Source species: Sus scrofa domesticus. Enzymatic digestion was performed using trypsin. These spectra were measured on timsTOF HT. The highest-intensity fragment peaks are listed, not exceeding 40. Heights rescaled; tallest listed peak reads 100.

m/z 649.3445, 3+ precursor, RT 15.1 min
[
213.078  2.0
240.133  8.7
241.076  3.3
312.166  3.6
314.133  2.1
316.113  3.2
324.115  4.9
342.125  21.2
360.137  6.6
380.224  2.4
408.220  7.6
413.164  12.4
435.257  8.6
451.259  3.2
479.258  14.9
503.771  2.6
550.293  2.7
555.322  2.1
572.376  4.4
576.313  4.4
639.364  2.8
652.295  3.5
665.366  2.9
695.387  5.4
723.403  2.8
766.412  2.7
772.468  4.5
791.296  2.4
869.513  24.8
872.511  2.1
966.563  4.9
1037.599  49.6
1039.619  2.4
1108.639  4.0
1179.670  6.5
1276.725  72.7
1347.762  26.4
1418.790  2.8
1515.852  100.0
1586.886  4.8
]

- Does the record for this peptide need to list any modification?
  Yes. Modification(s): acetylation on the N-terminus.

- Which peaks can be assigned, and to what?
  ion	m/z
y_5+	572.38
y_8+	869.51
y_8++	435.26
y_9+	966.56
y_10+	1037.60
y_11+	1108.64
y_12+	1179.67
y_13+	1276.73
y_14+	1347.76
y_15+	1418.79
y_16+	1515.85
y_17+	1586.89
b_3+	360.14
b_3-H2O+	342.13
b_4-H2O+	413.16
b_7-H2O+	652.30
int. APA	240.13
int. PAAPAA	479.26

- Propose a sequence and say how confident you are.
  1. [Acetyl]-SETAPAAPAAAPPAEKTPVK	99%